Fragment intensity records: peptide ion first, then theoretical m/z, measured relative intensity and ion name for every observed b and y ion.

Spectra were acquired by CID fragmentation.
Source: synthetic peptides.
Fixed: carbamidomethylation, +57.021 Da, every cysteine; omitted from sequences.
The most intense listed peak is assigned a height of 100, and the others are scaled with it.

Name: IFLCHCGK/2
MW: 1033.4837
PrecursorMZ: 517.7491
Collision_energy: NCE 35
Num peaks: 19
204.134 2 y2
251.116 1 y4(2+)
261.160 30 b2
331.131 2 y5(2+)
336.170 1 b5(2+)
364.165 13 y3
374.244 5 b3
387.673 40 y6(2+)
416.186 1 b6(2+)
444.696 1 b7(2+)
461.207 62 y7(2+)
501.224 20 y4
534.274 1 b4
661.254 47 y5
671.333 7 b5
774.339 100 y6
831.364 4 b6
888.385 4 b7
921.407 9 y7

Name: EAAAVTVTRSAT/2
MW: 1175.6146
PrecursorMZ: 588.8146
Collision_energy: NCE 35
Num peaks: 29
191.103 3 y2
201.087 2 b2
272.124 6 b3
278.135 5 y3
317.680 1 y6(2+)
343.161 12 b4
368.203 1 y7(2+)
417.738 1 y8(2+)
434.236 25 y4
442.230 41 b5
450.251 19 b9(2+)
453.256 1 y9(2+)
488.775 1 y10(2+)
493.767 36 b10(2+)
524.293 1 y11(2+)
529.285 80 b11(2+)
535.283 55 y5
543.277 11 b6
634.352 28 y6
642.346 13 b7
735.400 100 y7
743.393 9 b8
834.468 28 y8
899.495 31 b9
905.505 9 y9
976.542 5 y10
986.527 15 b10
1047.579 1 y11
1057.564 10 b11

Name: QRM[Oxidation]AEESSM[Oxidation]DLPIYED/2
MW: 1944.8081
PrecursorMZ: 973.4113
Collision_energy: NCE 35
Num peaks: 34
285.167 1 b2
426.151 15 y3
432.202 1 b3
468.198 1 b8(2+)
503.239 15 b4
539.235 1 y4
541.716 1 b9(2+)
599.229 3 b10(2+)
632.282 6 b5
636.288 100 y5
655.771 4 b11(2+)
704.298 6 b12(2+)
749.372 15 y6
760.840 24 b13(2+)
761.325 24 b6
842.371 29 b14(2+)
848.357 8 b7
864.399 7 y7
906.893 39 b15(2+)
909.382 63 y15(2+)
935.389 5 b8
1011.434 3 y8
1082.424 6 b9
1098.466 4 y9
1185.498 5 y10
1197.451 15 b10
1310.535 98 b11
1314.541 5 y11
1407.588 1 b12
1443.583 1 y12
1514.620 1 y13
1520.672 17 b13
1661.656 1 y14
1683.735 1 b14

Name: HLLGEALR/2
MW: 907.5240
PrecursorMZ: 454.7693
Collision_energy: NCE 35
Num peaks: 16
175.119 1 y1
251.150 52 b2
288.203 1 y2
311.171 1 b6(2+)
359.240 5 y3
364.234 6 b3
367.713 1 b7(2+)
386.240 1 y7(2+)
421.256 1 b4
488.283 1 y4
545.304 26 y5
550.298 3 b5
621.336 1 b6
658.388 100 y6
734.420 3 b7
771.472 20 y7

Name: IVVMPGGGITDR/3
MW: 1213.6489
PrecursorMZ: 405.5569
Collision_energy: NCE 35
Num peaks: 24
175.119 19 y1
196.100 1 y3(2+)
213.160 33 b2
252.642 2 y4(2+)
281.153 2 y5(2+)
290.146 5 y2
309.664 33 y6(2+)
312.228 10 b3
338.175 2 y7(2+)
386.701 100 y8(2+)
391.194 34 y3
443.269 15 b4
452.221 10 y9(2+)
501.755 49 y10(2+)
504.278 4 y4
551.290 4 y11(2+)
561.299 4 y5
597.343 5 b6
618.321 1 y6
654.364 3 b7
675.342 1 y7
711.386 6 b8
772.395 3 y8
824.470 1 b9

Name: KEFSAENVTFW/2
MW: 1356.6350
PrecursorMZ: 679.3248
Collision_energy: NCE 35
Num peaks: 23
205.097 24 y1
258.145 2 b2
282.145 1 b5(2+)
352.166 73 y2
405.213 7 b3
453.213 25 y3
453.222 25 b8(2+)
492.245 5 b4
503.746 5 b9(2+)
552.282 8 y4
563.282 25 b5
577.280 16 b10(2+)
666.325 13 y5
692.325 21 b6
795.367 9 y6
806.368 9 b7
866.404 5 y7
905.436 79 b8
953.436 8 y8
1006.484 100 b9
1100.505 4 y9
1153.552 93 b10
1229.547 1 y10

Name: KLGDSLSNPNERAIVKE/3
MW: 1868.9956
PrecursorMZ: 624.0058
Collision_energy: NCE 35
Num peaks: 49
188.116 1 y3(2+)
242.186 2 b2
251.137 1 b5(2+)
276.155 8 y2
280.176 1 y5(2+)
299.208 1 b3
307.679 1 b6(2+)
351.195 1 b7(2+)
358.227 2 y6(2+)
375.224 3 y3
408.217 1 b8(2+)
414.235 7 b4
456.743 1 b9(2+)
479.769 1 y8(2+)
488.308 1 y4
501.267 1 b5
513.764 1 b10(2+)
528.296 6 y9(2+)
559.345 1 y5
578.286 4 b11(2+)
585.317 3 y10(2+)
614.351 2 b6
628.833 2 y11(2+)
656.336 2 b12(2+)
685.375 4 y12(2+)
691.855 7 b13(2+)
701.383 2 b7
715.446 2 y6
728.891 19 y13(2+)
748.397 32 b14(2+)
786.405 4 y14(2+)
797.931 100 b15(2+)
814.916 29 y15(2+)
815.426 57 b8
844.489 2 y7
871.458 76 y16(2+)
912.479 1 b9
958.532 1 y8
1026.521 1 b10
1055.584 4 y9
1155.564 1 b11
1169.627 1 y10
1256.659 1 y11
1311.665 1 b12
1369.743 1 y12
1382.702 1 b13
1456.775 1 y13
1495.786 1 b14
1594.855 1 b15

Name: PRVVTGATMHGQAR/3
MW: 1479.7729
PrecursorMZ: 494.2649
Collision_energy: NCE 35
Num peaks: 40
175.119 8 y1
177.118 1 b3(2+)
216.122 2 y4(2+)
246.156 4 y2
254.161 5 b2
277.176 1 b5(2+)
284.651 62 y5(2+)
305.687 3 b6(2+)
341.206 6 b7(2+)
350.171 14 y6(2+)
353.230 3 b3
374.215 7 y3
391.730 17 b8(2+)
400.695 11 y7(2+)
431.236 100 y4
436.214 12 y8(2+)
452.298 15 b4
457.250 19 b9(2+)
464.725 28 y9(2+)
515.248 5 y10(2+)
525.779 33 b10(2+)
553.346 6 b5
554.290 10 b11(2+)
564.783 6 y11(2+)
568.295 92 y5
610.367 19 b6
614.317 10 y12(2+)
618.319 13 b12(2+)
653.838 12 b13(2+)
681.404 18 b7
692.367 7 y13(2+)
699.336 17 y6
782.452 25 b8
800.383 4 y7
871.420 1 y8
913.492 30 b9
928.442 1 y9
1029.489 1 y10
1050.551 1 b10
1107.573 1 b11

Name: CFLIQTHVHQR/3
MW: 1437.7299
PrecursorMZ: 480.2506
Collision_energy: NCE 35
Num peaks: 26
152.092 1 y2(2+)
175.119 6 y1
270.156 1 y4(2+)
303.178 3 y2
308.106 11 b2
338.686 3 y5(2+)
389.209 5 y6(2+)
421.190 10 b3
440.236 8 y3
450.723 4 b7(2+)
453.239 12 y7(2+)
500.258 2 b8(2+)
509.781 37 y8(2+)
534.274 2 b4
539.305 3 y4
566.323 100 y9(2+)
568.787 2 b9(2+)
632.816 2 b10(2+)
639.857 7 y10(2+)
662.333 2 b5
676.364 3 y5
763.381 1 b6
777.411 2 y6
900.440 1 b7
905.470 1 y7
1018.554 1 y8

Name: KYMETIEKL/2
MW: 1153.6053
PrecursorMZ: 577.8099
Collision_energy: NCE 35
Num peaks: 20
260.197 26 y2
292.166 8 b2
327.152 1 b5(2+)
383.694 1 b6(2+)
389.239 11 y3
423.206 8 b3
432.231 1 y7(2+)
448.215 1 b7(2+)
502.324 6 y4
512.263 6 b8(2+)
513.762 2 y8(2+)
552.249 13 b4
603.371 20 y5
653.296 7 b5
732.414 22 y6
766.380 37 b6
863.454 57 y7
895.423 100 b7
1023.518 19 b8
1026.518 93 y8

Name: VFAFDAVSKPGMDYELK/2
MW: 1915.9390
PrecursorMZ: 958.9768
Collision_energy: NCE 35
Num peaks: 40
318.181 7 b3
389.239 6 y3
465.250 2 b4
476.726 5 y8(2+)
483.258 1 b9(2+)
552.303 46 y4
560.295 1 b11(2+)
580.277 9 b5
584.289 2 y10(2+)
651.314 28 b6
667.330 9 y5
669.342 12 y12(2+)
683.329 1 b13(2+)
726.856 5 y13(2+)
750.382 24 b7
764.861 1 b14(2+)
798.370 5 y6
800.390 20 y14(2+)
829.382 4 b15(2+)
835.908 32 y15(2+)
837.414 24 b8
855.392 10 y7
885.924 3 b16(2+)
909.443 16 y16(2+)
952.444 70 y8
965.509 3 b9
1062.562 6 b10
1080.539 34 y9
1119.583 4 b11
1167.571 100 y10
1250.624 3 b12
1266.640 30 y11
1337.677 27 y12
1365.651 29 b13
1452.704 15 y13
1528.714 2 b14
1599.772 5 y14
1657.757 18 b15
1670.809 3 y15
1770.841 7 b16

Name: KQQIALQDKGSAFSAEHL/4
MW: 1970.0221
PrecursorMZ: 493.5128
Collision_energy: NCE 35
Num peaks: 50
193.113 1 b3(2+)
249.655 2 b4(2+)
257.161 1 b2
269.161 2 y2
278.640 16 y5(2+)
285.174 17 b5(2+)
341.716 10 b6(2+)
349.514 1 y10(3+)
352.174 16 y6(2+)
370.880 1 b10(3+)
385.219 5 b3
398.203 9 y3
399.891 3 b11(3+)
405.745 5 b7(2+)
423.570 3 b12(3+)
430.542 3 y12(3+)
431.209 3 y8(2+)
459.719 1 y9(2+)
463.259 10 b8(2+)
468.237 10 y13(3+)
469.241 20 y4
472.593 20 b13(3+)
498.303 10 b4
501.604 12 b14(3+)
523.767 6 y10(2+)
527.306 1 b9(2+)
529.611 1 y15(3+)
556.273 57 y5
568.297 2 b16(3+)
569.341 27 b5
572.297 14 y16(3+)
581.280 8 y11(2+)
599.333 9 b11(2+)
613.983 48 b17(3+)
634.852 100 b12(2+)
645.310 32 y12(2+)
682.425 6 b6
701.852 23 y13(2+)
703.341 12 y6
708.386 42 b13(2+)
737.370 3 y14(2+)
751.902 7 b14(2+)
774.378 1 y7
787.420 1 b15(2+)
810.483 1 b7
851.942 1 b16(2+)
918.432 1 y9
920.471 1 b17(2+)
925.510 1 b8
1053.605 1 b9

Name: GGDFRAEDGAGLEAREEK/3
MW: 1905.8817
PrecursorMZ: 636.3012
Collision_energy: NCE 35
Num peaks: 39
203.103 2 y3(2+)
230.077 4 b3
267.127 1 b5(2+)
276.155 18 y2
281.153 1 y4(2+)
316.672 5 y5(2+)
367.167 4 b7(2+)
377.146 6 b4
381.193 7 y6(2+)
405.198 4 y3
437.735 7 y7(2+)
453.191 5 b9(2+)
466.246 30 y8(2+)
530.275 55 y10(2+)
533.247 12 b5
561.299 42 y4
587.789 20 y11(2+)
604.284 35 b6
632.336 1 y5
652.310 2 y12(2+)
673.802 1 b14(2+)
687.828 8 y13(2+)
733.326 16 b7
751.853 14 b15(2+)
761.379 47 y6
816.374 100 b16(2+)
848.353 45 b8
874.463 9 y7
880.895 67 b17(2+)
896.927 7 y16(2+)
905.375 8 b9
925.437 1 y17(2+)
931.484 17 y8
976.412 11 b10
1002.521 2 y9
1033.433 16 b11
1146.517 3 b12
1174.570 1 y11
1275.560 3 b13